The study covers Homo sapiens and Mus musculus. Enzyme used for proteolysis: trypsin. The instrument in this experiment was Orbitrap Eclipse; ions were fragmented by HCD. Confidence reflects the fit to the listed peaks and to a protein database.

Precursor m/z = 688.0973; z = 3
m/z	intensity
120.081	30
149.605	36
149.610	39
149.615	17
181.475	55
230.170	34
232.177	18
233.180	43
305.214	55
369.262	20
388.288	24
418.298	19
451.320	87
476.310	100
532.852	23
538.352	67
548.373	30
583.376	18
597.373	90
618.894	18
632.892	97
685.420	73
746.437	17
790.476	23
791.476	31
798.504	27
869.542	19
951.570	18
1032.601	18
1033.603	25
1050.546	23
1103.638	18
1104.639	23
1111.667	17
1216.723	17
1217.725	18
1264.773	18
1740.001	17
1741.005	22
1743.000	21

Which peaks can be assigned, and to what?
120.081 [Imm-F], 305.214 [cleaved tag], 369.262 [b1++], 451.320 [y1], 476.310 [b3++], 532.852 [b4++], 538.352 [y2], 597.373 [b5++], 632.892 [b6++], 685.420 [y3], 798.504 [y4], 869.542 [y5], 1111.667 [y7], 1264.773 [b6]

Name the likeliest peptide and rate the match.
(tmtpro)-K(tmtpro)VDIEAIFSK(tmtpro) (prob. 99%)

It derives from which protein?
RNA-binding Raly-like protein (RALYL, Q86SE5, Homo sapiens), residues 35 to 44 (shared; other genes: 1).